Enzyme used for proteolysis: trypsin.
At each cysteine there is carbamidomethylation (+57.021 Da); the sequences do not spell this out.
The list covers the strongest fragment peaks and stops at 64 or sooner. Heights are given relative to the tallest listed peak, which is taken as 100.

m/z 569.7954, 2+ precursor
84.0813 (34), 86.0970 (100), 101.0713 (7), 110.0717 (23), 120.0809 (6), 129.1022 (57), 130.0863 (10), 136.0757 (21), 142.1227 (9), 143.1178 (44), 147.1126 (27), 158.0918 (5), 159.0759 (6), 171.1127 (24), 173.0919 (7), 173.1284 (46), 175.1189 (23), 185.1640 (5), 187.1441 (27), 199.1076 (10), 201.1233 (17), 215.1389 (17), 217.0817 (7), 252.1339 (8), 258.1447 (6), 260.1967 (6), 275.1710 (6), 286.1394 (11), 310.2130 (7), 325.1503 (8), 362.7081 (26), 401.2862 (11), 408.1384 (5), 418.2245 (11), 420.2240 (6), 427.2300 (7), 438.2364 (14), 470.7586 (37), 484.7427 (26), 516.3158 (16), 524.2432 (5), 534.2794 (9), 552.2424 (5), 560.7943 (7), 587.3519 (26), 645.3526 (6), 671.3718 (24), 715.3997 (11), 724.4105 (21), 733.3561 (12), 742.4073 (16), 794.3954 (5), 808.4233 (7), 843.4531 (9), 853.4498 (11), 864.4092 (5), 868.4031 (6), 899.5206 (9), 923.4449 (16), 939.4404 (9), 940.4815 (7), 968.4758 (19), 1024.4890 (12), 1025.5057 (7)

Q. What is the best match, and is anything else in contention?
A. AVDEHADLLR
Assignment confidence: near certain

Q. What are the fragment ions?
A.
86.0970 immonium L/I
143.1178 a(2)
362.7081 y(6)^2
484.7427 y(8)^2
587.3519 y(5)
171.1127 b(2)
175.1189 y(1)
110.0717 immonium H
724.4105 y(6)
968.4758 y(8)
516.3158 y(4)
401.2862 y(3)
853.4498 y(7)
418.2245 y(7)-H2O^2
286.1394 b(3)
534.2794 y(9)^2
427.2300 y(7)^2
560.7943 p-H2O^2
258.1447 a(3)
552.2424 b(5)
158.0918 y(1)-NH3
524.2432 a(5)